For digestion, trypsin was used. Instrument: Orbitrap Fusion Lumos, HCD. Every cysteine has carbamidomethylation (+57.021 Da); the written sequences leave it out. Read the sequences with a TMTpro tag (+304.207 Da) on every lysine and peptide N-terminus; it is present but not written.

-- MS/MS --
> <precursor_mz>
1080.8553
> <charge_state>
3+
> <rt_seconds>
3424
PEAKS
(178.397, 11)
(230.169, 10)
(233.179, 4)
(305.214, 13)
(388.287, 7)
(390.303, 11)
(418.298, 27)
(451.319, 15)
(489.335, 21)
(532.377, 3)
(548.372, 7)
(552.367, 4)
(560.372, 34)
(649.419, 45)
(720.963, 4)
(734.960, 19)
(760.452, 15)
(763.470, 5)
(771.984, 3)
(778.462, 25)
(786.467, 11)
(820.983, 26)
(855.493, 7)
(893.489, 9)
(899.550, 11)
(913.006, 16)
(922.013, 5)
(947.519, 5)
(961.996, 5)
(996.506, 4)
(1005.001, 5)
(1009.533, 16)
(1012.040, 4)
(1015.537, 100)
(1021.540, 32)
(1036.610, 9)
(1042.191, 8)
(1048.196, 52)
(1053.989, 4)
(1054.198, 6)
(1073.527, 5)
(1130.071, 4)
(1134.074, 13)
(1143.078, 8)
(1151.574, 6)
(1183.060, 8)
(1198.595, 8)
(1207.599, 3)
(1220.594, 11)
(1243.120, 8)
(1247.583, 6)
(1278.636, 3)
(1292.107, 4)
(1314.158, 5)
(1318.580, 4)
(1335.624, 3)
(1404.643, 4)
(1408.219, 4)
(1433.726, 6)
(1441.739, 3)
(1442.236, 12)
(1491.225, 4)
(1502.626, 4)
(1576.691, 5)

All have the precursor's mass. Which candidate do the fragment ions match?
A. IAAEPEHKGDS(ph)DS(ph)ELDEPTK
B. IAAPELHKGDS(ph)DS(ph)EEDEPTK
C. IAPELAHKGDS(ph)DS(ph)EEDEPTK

B fits best. For the b and y ions, the match counts are 9 for A, 17 for B and 15 for C.

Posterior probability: 99%
Fragment matches:
precursor-H3PO4 3+ 1048.20
y(3) 649.42
b(3) 560.37
b(1) 418.30
b(10) 2+ 820.98
y(4) 778.46
b(2) 489.34
b(8) 2+ 734.96
b(12)-H3PO4 2+ 913.01
y(4)-H2O 760.45
y(1) 451.32
intact tag 305.21
a(1) 390.30
y(8)-H3PO4 1220.59
b(6) 899.55
b(5) 786.47
b(7) 1036.61
y(5) 893.49
b(16)-H3PO4 2+ 1183.06
b(11)-H3PO4 2+ 855.49
b(17)-H3PO4 2+ 1247.58
y(7) 1151.57
b(12) 2+ 962.00
b(9) 2+ 763.47
y(10)-H3PO4 1502.63
y(13)-H3PO4 2+ 1053.99
y(2) 552.37
b(13)-H3PO4 2+ 996.51
y(17)-H3PO4 2+ 1292.11
y(8) 1318.58
y(9)-H3PO4 1335.62
a(3) 532.38